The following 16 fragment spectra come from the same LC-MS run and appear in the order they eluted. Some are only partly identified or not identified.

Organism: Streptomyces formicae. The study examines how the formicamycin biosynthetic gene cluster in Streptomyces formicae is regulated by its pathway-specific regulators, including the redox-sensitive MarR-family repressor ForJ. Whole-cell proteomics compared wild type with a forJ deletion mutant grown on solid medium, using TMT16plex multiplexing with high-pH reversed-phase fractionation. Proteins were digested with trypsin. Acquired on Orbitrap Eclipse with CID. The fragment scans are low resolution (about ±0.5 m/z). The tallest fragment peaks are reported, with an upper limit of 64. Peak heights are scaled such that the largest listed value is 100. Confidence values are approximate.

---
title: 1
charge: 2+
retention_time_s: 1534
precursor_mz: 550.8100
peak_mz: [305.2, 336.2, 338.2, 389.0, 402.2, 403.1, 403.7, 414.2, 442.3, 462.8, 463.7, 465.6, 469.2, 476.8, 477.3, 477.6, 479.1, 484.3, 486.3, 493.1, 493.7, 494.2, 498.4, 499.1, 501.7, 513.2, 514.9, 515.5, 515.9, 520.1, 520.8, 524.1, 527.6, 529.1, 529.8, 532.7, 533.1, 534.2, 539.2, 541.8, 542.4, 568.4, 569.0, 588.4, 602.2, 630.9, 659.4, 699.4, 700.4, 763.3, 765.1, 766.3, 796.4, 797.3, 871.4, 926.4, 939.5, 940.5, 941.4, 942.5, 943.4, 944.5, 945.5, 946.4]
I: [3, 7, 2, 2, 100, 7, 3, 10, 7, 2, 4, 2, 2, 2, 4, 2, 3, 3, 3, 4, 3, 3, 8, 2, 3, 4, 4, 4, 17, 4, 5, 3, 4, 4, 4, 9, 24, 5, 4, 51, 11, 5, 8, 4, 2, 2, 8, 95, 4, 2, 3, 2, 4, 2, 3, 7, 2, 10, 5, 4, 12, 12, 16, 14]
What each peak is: 402.2 [y4] | 588.4 [y6] | 659.4 [y7] | 442.3 [b1] | 513.2 [b2] | 699.4 [b4] | 926.4 [b7] | 414.2 [a1 or b6^2] | 541.8 [precursor-H2O^2] | 403.1 [y4 13C] | 700.4 [b4 13C]
Rank 1: [+304.2071]-HAADAGVR, probability 0.45

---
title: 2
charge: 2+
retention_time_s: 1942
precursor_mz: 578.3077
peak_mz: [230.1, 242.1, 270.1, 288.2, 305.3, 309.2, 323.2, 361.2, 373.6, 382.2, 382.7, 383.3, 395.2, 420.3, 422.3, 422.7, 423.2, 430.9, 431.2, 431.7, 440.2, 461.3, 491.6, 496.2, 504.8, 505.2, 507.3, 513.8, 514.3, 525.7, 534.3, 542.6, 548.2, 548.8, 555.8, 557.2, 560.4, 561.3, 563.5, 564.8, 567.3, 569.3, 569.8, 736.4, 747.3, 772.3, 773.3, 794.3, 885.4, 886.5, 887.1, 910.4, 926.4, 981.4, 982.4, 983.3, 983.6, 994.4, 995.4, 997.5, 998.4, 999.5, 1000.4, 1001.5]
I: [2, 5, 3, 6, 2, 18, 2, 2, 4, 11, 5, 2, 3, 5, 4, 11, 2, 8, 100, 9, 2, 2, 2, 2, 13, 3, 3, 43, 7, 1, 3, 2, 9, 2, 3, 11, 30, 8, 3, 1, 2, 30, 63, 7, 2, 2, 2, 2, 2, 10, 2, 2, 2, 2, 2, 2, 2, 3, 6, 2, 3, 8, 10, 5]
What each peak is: 736.4 [y7] | 420.3 [b1] | 747.3 [b5] | 910.4 [b6] | 981.4 [b7] | 569.3 [precursor-H2O^2]
Rank 1: [+304.2071]-DAQAGYAR, probability 0.45

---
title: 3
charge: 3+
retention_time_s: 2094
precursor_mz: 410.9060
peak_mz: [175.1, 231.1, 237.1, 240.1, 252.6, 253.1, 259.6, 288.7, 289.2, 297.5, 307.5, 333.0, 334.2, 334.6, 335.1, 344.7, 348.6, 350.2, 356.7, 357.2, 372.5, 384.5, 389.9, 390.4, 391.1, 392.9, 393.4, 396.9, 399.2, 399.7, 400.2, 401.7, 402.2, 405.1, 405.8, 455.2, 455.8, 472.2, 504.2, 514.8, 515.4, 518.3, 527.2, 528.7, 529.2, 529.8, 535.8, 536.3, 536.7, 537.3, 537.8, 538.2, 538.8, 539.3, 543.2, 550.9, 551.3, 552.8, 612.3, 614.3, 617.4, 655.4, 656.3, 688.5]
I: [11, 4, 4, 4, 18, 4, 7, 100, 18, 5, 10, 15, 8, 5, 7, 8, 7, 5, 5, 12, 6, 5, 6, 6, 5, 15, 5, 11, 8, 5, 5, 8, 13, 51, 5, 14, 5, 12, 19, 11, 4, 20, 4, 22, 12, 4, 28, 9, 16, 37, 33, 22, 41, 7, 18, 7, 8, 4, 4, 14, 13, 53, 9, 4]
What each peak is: no assignments
Rank 1: no peptide assigned

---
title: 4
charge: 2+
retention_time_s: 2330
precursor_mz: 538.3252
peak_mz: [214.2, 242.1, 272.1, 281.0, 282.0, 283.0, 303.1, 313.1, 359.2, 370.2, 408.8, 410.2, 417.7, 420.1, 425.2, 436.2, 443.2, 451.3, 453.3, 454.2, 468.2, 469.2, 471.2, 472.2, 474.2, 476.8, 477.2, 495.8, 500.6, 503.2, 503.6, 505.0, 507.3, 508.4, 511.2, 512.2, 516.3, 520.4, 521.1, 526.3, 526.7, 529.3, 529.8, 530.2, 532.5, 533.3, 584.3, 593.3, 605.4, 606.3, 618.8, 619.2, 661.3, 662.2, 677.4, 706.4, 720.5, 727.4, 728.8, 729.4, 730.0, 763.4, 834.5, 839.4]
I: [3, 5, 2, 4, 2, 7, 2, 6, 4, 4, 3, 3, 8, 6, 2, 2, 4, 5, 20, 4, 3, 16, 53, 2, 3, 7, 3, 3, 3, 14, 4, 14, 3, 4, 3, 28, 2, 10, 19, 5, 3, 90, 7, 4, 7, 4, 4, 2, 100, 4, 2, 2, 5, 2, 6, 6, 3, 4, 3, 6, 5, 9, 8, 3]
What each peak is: no assignments
Rank 1: no peptide assigned

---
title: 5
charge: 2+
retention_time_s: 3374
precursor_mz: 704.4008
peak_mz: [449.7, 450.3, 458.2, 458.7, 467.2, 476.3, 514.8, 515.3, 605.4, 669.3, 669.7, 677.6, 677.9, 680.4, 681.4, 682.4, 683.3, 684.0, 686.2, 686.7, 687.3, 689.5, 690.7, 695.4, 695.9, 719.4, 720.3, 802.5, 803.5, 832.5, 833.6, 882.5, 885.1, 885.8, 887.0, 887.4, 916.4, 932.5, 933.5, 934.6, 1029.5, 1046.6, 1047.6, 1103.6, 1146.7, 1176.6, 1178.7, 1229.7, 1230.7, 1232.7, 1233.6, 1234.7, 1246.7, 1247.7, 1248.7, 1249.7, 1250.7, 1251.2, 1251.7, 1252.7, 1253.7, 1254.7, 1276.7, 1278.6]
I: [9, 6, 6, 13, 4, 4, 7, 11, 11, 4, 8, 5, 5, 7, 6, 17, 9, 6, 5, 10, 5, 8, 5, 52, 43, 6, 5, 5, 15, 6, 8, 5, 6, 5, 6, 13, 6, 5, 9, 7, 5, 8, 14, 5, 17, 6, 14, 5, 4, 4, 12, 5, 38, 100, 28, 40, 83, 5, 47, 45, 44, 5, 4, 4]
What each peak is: no assignments
Rank 1: no reliable match

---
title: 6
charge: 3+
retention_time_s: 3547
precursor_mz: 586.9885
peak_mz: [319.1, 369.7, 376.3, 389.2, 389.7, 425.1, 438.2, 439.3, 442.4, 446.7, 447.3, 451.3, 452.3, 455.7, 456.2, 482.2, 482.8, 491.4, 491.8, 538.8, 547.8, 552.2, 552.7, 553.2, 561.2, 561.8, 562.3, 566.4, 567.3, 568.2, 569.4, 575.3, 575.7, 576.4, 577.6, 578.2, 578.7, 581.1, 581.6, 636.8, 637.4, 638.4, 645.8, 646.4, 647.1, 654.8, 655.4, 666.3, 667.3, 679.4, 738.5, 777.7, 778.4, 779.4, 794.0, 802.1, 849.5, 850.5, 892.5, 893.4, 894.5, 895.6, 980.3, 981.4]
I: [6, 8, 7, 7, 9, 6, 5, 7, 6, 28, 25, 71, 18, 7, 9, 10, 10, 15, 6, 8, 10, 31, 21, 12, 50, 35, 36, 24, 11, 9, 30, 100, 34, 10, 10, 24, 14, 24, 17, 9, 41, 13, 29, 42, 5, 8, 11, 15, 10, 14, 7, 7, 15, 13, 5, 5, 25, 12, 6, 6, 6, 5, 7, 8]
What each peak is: no assignments
Rank 1: no peptide assigned

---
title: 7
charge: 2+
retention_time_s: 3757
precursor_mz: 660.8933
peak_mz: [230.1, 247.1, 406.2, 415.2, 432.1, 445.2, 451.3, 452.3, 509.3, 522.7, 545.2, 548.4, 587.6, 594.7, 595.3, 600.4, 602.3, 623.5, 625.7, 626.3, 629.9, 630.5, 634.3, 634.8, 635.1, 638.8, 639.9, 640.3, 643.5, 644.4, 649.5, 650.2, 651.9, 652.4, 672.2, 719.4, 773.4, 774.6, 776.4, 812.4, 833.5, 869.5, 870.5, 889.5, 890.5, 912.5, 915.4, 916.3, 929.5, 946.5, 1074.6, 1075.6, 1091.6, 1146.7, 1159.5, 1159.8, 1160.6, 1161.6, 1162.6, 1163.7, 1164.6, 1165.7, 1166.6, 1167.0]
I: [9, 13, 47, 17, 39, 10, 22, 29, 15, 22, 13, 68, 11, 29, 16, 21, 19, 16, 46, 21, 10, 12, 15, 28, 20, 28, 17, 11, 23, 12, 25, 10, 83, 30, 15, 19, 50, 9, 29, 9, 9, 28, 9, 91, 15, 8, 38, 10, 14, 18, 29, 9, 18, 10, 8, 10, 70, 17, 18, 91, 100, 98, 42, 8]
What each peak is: 602.3 [y5] | 929.5 [y8] | 719.4 [b4] | 833.5 [b5] | 946.5 [b6] | 1146.7 [b8] | 812.4 [y7-H2O] | 912.5 [y8-NH3] | 651.9 [precursor-H2O^2]
Rank 1: [+304.2071]-SVVENLTVR, probability 0.65

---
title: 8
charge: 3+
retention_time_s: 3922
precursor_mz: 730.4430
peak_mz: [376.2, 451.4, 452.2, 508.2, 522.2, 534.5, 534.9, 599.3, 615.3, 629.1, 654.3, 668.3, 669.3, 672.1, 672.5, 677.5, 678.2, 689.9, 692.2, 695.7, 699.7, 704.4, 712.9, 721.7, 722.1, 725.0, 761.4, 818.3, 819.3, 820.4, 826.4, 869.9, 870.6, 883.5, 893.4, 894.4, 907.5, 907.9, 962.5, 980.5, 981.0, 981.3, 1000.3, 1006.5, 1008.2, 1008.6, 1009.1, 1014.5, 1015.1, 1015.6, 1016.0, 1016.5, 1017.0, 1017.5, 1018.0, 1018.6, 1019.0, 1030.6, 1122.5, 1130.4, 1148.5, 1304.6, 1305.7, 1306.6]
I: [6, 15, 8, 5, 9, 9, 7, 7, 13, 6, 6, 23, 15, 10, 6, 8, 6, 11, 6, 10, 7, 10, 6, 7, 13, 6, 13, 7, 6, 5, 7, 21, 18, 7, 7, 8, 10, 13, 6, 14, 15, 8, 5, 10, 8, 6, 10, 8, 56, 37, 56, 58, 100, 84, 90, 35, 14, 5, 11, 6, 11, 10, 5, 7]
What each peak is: 451.4 [y1] | 522.2 [y2] | 599.3 [b8^2] | 677.5 [b9^2] | 712.9 [b10^2] | 869.9 [b13^2] | 668.3 [b9-H2O^2] | 704.4 [b10-NH3^2 or b10-H2O^2]
Rank 1: [+304.2071]-GLLRPRAERANEAK[+304.2071], probability 0.70

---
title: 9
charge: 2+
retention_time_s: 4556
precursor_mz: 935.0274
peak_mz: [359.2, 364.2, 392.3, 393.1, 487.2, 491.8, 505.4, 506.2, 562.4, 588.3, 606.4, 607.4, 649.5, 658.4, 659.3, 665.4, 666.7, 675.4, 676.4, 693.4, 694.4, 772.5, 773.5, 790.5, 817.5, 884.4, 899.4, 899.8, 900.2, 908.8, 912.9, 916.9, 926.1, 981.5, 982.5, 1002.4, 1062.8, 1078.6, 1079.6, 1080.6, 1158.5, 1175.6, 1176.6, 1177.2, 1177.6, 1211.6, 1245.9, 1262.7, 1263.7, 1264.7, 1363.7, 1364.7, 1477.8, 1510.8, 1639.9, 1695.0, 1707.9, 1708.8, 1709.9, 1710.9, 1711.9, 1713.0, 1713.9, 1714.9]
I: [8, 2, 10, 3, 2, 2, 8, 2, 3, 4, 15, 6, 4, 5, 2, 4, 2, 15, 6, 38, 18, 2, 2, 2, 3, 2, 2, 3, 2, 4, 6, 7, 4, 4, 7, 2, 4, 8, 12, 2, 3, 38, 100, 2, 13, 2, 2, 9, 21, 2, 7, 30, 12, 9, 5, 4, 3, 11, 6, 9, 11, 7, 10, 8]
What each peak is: no assignments
Rank 1: unknown

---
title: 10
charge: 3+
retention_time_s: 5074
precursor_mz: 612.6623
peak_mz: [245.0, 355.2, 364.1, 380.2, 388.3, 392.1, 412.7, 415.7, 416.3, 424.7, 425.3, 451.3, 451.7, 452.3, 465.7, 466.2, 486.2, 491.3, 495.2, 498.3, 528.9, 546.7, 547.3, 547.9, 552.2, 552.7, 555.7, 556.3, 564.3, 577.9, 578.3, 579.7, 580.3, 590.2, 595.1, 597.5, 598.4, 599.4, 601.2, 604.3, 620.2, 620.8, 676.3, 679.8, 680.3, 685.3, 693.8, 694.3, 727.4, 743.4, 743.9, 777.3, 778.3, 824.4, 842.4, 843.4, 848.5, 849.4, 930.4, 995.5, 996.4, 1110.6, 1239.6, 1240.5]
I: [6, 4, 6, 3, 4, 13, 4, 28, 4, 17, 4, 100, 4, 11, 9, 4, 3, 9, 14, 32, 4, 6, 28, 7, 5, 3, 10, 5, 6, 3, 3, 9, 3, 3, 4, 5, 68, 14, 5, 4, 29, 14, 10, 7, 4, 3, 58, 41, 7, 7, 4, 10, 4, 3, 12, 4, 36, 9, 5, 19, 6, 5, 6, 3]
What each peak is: no assignments
Rank 1: no peptide assigned

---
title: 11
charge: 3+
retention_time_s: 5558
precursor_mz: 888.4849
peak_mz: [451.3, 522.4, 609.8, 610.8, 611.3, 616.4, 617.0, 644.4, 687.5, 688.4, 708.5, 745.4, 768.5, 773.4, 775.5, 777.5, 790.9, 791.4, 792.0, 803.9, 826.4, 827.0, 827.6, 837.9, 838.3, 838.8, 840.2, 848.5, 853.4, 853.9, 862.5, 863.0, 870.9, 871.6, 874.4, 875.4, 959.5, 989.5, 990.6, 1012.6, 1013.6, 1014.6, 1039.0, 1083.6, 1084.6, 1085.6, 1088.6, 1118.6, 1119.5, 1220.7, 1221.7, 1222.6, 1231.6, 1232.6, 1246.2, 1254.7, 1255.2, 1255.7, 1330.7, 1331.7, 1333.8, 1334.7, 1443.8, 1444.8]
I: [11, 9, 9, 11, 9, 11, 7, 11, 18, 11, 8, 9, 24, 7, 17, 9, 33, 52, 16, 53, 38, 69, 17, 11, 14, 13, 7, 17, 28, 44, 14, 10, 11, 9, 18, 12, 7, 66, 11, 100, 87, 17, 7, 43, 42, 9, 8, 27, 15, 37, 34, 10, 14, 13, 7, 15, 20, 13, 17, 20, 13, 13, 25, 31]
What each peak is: no assignments
Rank 1: unknown

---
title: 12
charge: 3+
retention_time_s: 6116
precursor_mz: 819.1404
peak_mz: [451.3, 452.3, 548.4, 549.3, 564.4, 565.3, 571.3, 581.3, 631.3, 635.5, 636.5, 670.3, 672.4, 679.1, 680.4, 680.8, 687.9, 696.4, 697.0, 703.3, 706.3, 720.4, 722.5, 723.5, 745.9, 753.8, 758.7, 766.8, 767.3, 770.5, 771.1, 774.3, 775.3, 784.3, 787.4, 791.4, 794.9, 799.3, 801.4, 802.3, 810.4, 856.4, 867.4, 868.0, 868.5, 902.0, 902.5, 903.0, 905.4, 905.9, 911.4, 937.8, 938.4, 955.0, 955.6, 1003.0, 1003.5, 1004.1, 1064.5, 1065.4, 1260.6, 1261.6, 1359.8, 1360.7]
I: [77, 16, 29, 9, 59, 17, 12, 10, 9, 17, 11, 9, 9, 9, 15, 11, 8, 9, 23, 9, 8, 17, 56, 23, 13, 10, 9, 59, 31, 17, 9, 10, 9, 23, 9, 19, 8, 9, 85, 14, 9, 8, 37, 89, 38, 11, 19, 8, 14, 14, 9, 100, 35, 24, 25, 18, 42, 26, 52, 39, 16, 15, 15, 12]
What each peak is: no assignments
Rank 1: no confident match

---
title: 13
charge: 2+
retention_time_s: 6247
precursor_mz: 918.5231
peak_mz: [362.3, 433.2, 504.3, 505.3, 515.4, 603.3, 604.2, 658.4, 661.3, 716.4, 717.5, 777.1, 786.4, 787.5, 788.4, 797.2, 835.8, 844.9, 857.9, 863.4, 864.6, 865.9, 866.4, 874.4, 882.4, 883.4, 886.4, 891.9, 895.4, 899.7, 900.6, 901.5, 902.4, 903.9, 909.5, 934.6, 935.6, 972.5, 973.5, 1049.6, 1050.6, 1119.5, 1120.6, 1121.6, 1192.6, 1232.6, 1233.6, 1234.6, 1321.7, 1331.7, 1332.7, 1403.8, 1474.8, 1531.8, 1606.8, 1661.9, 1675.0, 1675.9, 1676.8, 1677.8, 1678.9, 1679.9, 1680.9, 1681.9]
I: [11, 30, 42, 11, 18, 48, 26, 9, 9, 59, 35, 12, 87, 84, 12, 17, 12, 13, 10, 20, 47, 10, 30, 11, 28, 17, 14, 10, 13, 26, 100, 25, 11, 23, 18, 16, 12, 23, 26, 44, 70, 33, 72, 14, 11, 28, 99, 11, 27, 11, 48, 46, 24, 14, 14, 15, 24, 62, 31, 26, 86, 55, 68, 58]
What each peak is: 515.4 [y5] | 786.4 [y8] | 972.5 [y10] | 1119.5 [y11] | 1232.6 [y12] | 1331.7 [y13] | 362.3 [b1] | 433.2 [b2] | 504.3 [b3] | 603.3 [b4] | 716.4 [b5] | 863.4 [b6] | 934.6 [b7] | 1049.6 [b8] | 1120.6 [b9] | 505.3 [b3 13C] | 717.5 [b5 13C] | 935.6 [b7 13C] | 1121.6 [b9 13C]
Rank 1: [+304.2071]-GAAVLFADAAELAGVR as its M+1 isotope, probability 0.90
Modifications: a TMTpro tag on the N-terminus

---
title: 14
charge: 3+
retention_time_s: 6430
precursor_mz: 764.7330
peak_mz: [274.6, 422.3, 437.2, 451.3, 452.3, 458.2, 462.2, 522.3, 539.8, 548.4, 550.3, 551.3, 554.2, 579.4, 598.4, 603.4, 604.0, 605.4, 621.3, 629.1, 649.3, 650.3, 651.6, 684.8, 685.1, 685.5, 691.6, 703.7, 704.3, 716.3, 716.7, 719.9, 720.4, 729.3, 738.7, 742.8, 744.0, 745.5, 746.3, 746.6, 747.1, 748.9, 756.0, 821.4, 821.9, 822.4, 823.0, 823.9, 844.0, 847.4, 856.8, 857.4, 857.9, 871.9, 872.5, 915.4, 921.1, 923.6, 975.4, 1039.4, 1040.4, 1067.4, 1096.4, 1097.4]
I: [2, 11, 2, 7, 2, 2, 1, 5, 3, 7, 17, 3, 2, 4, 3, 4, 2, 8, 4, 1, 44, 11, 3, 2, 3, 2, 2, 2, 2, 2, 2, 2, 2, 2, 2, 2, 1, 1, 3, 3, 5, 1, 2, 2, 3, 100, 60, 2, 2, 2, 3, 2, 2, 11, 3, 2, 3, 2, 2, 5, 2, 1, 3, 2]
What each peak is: no assignments
Rank 1: none found

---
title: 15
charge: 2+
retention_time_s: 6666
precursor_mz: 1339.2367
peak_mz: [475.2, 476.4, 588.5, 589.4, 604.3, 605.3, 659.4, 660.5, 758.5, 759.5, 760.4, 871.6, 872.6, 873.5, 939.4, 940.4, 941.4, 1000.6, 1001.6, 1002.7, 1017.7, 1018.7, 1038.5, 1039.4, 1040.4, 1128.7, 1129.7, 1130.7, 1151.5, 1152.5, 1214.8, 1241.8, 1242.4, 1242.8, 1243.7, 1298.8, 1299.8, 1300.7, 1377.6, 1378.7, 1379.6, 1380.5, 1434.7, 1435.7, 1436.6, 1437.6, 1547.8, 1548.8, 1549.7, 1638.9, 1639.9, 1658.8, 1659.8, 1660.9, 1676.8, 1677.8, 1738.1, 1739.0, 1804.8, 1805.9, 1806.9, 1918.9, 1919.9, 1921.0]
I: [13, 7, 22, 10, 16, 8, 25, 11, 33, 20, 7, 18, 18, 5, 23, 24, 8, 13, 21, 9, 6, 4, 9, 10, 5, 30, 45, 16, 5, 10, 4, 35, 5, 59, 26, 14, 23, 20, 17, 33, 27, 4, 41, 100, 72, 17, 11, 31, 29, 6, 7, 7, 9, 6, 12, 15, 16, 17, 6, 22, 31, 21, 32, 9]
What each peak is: no assignments
Rank 1: no reliable match

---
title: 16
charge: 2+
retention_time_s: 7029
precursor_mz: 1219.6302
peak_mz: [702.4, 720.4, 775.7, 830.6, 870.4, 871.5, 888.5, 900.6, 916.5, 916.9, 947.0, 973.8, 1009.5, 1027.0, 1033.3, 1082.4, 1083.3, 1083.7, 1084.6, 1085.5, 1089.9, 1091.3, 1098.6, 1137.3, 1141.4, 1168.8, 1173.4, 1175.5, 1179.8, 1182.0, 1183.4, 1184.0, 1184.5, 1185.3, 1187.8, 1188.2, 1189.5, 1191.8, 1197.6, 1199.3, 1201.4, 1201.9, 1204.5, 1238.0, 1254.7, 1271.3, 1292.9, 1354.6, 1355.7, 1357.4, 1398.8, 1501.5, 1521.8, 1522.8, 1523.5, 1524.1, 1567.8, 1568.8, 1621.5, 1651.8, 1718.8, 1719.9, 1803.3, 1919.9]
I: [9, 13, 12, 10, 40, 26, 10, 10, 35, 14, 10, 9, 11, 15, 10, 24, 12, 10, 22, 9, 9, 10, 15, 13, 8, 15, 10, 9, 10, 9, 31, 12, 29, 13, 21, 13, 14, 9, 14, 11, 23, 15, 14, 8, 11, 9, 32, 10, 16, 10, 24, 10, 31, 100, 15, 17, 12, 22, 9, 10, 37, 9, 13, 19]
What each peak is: no assignments
Rank 1: no reliable match